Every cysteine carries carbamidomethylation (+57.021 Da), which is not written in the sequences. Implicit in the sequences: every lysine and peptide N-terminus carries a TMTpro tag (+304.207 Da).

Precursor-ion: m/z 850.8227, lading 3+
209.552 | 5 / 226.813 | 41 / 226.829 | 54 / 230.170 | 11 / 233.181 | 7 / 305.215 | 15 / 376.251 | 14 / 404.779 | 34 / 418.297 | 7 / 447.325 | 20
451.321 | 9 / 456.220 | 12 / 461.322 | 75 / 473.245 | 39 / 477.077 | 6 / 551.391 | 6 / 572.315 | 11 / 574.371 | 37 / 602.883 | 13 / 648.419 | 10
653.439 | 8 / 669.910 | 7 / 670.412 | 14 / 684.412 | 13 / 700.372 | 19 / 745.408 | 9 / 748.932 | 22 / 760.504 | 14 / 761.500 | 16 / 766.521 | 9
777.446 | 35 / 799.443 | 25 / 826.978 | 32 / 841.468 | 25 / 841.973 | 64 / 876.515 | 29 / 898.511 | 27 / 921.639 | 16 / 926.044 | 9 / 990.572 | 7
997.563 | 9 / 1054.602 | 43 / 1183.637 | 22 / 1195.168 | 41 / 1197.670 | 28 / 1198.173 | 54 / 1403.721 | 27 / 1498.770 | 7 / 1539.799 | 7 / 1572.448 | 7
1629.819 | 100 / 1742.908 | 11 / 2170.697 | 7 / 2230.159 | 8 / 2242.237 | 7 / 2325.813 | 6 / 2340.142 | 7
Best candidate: AKIPEGYEGVVVQVPNSR (firm, 99%)
PTMs: only the fixed ones; Intensity explained: 56%; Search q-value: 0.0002; Protein: UDP-N-acetylmuramoyl-L-alanyl-D-glutamate--2,6-diaminopimelate ligase (murE, Q6MIF4); Position in protein: 70-87; Organism: Bdellovibrio bacteriovorus; Order not fixed by the main ion series: P4-E5, P15-R18
Fragment annotation: {"intact tag": 305.215, "b1": 376.251, "b2^2": 404.779, "y4-NH3": 456.220, "b3^2": 461.322, "y4": 473.245, "y5": 572.315, "b5^2": 574.371, "b6^2": 602.883, "b7^2": 684.412, "y6": 700.372, "b8^2": 748.932, "b9^2": 777.446, "y7": 799.443, "b10^2": 826.978, "b11^2": 876.515, "y8": 898.511, "b3": 921.639, "b12^2": 926.044, "y10": 1054.602, "y11": 1183.637, "y13": 1403.721, "y15": 1629.819, "y16": 1742.908}

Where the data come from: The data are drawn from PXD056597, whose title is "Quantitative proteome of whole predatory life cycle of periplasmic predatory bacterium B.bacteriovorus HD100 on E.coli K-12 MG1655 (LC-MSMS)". Sample from Bdellovibrio bacteriovorus HD100. Sample conditions: strain: HD100 and K-12 MG1655; material: cell pellet; genotype: wild type; medium: Ca/HEPES buffer. The peptides result from digestion with trypsin. Spectra were acquired on Orbitrap Fusion Lumos.